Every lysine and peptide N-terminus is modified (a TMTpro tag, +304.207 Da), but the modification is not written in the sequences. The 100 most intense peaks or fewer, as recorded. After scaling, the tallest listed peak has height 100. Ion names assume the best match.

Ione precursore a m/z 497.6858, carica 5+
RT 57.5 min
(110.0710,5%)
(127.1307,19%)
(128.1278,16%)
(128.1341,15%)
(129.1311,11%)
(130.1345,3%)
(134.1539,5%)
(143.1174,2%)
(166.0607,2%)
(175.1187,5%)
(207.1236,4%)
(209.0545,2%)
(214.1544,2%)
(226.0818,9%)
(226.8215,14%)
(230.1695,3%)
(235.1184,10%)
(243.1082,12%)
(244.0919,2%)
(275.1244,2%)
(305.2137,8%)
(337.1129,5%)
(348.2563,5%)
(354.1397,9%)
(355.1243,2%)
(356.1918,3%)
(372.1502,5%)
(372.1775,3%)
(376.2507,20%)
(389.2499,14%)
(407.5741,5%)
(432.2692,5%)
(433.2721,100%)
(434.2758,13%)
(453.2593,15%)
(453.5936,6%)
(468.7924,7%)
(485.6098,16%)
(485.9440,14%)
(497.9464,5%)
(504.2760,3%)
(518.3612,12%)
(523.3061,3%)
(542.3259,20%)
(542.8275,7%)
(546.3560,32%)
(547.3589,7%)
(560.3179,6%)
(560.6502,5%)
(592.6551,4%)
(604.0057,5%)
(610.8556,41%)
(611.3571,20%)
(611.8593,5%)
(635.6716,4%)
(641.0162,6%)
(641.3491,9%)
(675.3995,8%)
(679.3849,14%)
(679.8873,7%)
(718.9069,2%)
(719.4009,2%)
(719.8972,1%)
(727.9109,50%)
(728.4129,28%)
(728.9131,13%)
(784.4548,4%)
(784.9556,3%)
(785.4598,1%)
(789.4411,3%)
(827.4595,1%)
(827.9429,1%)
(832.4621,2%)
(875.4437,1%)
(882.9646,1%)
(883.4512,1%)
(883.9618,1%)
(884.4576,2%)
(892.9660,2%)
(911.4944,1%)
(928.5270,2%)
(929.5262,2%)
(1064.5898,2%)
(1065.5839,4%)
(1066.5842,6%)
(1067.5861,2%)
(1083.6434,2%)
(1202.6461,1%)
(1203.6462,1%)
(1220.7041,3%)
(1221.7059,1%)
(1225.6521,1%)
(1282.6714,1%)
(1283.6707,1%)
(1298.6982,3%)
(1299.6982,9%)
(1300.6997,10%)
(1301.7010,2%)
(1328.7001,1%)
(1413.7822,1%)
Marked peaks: 110.0710 [imm. H], 127.1307 [reporter ion], 128.1278 [reporter ion], 128.1341 [reporter ion], 129.1311 [reporter ion], 130.1345 [reporter ion], 134.1539 [reporter ion], 175.1187 [y1], 207.1236 [int. PH-CO], 226.0818 [int. EN-H2O], 235.1184 [int. PH], 243.1082 [int. NQ], 244.0919 [int. EN], 275.1244 [int. HH], 305.2137 [cleaved tag], 348.2563 [a1], 354.1397 [int. ENQ-H2O], 356.1918 [int. NQL], 372.1502 [int. ENQ], 372.1775 [int. PHH], 376.2507 [b1], 389.2499 [y3], 407.5741 [y7 3+], 433.2721 [b2], 434.2758 [b2 isotope], 453.2593 [y8 3+], 453.5936 [y8 3+ isotope], 468.7924 [y5 2+], 485.6098 [y9 3+], 485.9440 [y9 3+ isotope], 504.2760 [y4], 518.3612 [a3], 523.3061 [y10 3+], 542.3259 [y6 2+], 542.8275 [y6 2+ isotope], 546.3560 [b3], 547.3589 [b3 isotope], 604.0057 [y12 3+], 610.8556 [y7 2+], 611.3571 [y7 2+ isotope], 611.8593 [y7 2+ 2nd isotope], 675.3995 [b4], 679.3849 [y8 2+], 679.8873 [y8 2+ isotope], 718.9069 [y9-H2O 2+], 719.4009 [y9-NH3 2+], 719.8972 [y9-NH3 2+ isotope], 727.9109 [y9 2+], 728.4129 [y9 2+ isotope], 728.9131 [y9 2+ 2nd isotope], 784.4548 [y10 2+], 784.9556 [y10 2+ isotope], 785.4598 [y10 2+ 2nd isotope], 789.4411 [b5], 832.4621 [int. HFKD], 1083.6434 [y6], 1220.7041 [y7], 1221.7059 [y7 isotope]
Top candidate: AGLENQLPHHFKDTLR
Estimated confidence: secure, 99%
Alternatives: n/a
Formula: C99[13C]14H180N28[15N]4O30
Theoretical neutral mass: 2483.3894 Da
Bonds covered: 14 of 15
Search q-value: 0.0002
Order not shown by the fragments: T14-L15

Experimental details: Cleavage enzyme: trypsin. The measurements were made on Orbitrap Fusion Lumos.